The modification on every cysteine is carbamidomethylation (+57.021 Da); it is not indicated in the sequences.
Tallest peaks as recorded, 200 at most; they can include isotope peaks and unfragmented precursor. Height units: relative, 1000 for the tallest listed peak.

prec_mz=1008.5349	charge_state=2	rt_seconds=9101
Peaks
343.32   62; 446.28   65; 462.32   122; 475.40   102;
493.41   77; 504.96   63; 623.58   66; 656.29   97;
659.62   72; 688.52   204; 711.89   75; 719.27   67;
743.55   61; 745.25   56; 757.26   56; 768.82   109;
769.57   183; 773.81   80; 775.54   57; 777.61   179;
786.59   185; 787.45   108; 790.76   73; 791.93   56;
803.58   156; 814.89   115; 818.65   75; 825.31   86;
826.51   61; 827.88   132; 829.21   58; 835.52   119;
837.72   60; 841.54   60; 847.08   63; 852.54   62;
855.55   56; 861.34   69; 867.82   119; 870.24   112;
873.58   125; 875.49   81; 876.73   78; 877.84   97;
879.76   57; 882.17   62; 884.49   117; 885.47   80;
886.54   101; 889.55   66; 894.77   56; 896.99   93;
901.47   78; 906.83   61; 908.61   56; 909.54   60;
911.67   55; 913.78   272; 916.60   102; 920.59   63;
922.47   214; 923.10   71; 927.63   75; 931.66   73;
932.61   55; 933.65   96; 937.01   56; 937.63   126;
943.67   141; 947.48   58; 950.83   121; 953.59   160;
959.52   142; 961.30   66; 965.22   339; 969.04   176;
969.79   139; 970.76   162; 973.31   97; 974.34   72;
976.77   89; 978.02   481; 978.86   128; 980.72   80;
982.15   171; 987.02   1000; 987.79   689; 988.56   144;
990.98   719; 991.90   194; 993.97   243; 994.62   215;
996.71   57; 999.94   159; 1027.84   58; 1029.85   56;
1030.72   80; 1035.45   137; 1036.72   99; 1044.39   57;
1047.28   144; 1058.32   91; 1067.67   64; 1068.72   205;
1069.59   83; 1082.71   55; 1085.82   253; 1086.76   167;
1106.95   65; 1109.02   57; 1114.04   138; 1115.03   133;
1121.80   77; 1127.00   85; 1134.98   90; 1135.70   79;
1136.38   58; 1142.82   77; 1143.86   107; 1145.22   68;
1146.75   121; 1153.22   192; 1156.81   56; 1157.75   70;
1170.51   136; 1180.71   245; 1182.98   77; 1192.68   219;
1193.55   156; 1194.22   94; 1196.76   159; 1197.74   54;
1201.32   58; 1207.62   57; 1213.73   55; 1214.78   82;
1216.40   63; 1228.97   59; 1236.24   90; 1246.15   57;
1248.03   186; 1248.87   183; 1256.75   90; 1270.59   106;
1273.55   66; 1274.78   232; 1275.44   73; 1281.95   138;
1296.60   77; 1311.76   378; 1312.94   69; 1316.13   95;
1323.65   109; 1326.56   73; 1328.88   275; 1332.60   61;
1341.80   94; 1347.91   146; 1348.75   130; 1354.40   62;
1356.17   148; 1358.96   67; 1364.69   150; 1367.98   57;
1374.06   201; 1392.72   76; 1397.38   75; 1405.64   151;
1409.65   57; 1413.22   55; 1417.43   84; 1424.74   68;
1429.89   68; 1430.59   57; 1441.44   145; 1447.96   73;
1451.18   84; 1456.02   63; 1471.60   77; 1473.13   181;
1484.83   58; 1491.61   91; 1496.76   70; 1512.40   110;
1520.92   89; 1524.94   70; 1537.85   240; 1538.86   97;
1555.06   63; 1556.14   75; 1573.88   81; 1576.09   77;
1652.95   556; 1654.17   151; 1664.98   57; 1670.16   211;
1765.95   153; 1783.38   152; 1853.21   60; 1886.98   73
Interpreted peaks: 462.32 y4, 688.52 y6 +LL, 803.58 y7 +D, 931.66 y8 +Q, 1030.72 y9 +V, 1143.86 y10 +L, 1358.96 y12 +QS, 814.89 y14(2+) +RL, 786.59 b6, 873.58 b7 +S, 1085.82 b9 +LV, 1328.88 b11 +QD, 1555.06 b13 +LL, 1670.16 b14 +D, 769.57 b6-17, 855.55 b7-18, 1067.67 b9-18, 1068.72 b9-17, 1196.76 b10-17, 1311.76 b11-17, 1652.95 b14-17, 1853.21 b16-17, 999.94 precursor-18(2+), 787.45 b6 13C, 932.61 y8 13C, 1069.59 b9-17 13C, 1086.76 b9 13C, 1197.74 b10-17 13C, 1312.94 b11-17 13C, 1556.14 b13 13C
Proposed sequence: (carb)-ESERLQSLVQDLLDLSK (prob. 0.85) / something unlisted (prob. 0.15)
Elemental formula: C85H146N24O32
Error: +0.9 ppm
Share of listed intensity explained: 19%
Bonds covered: 10 of 16
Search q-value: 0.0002
Taxon: Bacillus subtilis
Neutral mass: 2015.055 Da

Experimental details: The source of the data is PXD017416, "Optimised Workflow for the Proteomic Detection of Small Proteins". Species of origin: Bacillus subtilis subsp. subtilis str. 168. The sample: strain: 168 trp+; material: cells; extract: Lys-C digest; method: LTQ Orbitrap Elite, CID. Fragmentation | CID. Fragment masses are of low resolution, good to about 0.5 m/z.